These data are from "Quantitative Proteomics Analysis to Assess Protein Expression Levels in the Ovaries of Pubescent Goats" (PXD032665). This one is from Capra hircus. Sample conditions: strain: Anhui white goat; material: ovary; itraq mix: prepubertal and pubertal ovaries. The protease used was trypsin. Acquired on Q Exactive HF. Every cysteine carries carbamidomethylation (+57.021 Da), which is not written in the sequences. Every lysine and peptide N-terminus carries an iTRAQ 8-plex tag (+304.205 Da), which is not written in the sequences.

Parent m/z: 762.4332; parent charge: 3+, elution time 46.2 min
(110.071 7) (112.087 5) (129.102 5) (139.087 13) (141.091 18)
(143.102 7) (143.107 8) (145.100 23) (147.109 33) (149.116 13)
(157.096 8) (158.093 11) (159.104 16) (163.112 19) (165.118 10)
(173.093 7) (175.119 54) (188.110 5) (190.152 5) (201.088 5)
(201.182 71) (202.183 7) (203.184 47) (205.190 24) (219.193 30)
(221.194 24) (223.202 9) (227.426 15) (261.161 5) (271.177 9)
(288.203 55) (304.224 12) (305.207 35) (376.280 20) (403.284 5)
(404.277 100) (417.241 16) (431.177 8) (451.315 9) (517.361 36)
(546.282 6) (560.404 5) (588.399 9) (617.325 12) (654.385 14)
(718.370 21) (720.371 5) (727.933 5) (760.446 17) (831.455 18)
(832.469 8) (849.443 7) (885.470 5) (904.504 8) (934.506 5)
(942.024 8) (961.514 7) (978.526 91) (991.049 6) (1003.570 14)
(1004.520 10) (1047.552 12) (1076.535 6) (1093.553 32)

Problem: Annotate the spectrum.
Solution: y1 at 175.119 | y2 at 288.203 | y3 at 417.241 | y4 at 546.282 | y5 at 617.325 | y6 at 718.370 | y7 at 831.455 | y8 at 978.526 | y9 at 1093.553 | y12 2+ at 849.443 | b1 at 404.277 | b2 at 517.361 | b3 at 588.399 | b5 at 760.446 | b7 2+ at 654.385 | b8 2+ at 727.933 | y1-NH3 at 158.093 | y2-NH3 at 271.177 | y8-NH3 at 961.514 | y9-NH3 at 1076.535 | b13-NH3 2+ at 991.049 | a1 at 376.280 | a3 at 560.404 | internal-TA at 173.093 | internal-AE at 201.088 | internal-FI at 261.161 | internal-TAEE at 431.177 | Imm-R-NH3 at 112.087

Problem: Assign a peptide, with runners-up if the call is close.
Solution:
- VLAGDKN[Deamidated]FITAEELR (99%)

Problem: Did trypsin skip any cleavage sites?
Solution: 1, located after K6.

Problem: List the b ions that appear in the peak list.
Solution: b1, b2, b3, b5, b7 and b8.

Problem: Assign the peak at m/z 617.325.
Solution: The peak at m/z 617.325 belongs to y5, i.e. the last 5 residues (AEELR), charge 1+.

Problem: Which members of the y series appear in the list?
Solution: y1, y2, y3, y4, y5, y6, y7, y8, y9 and y12.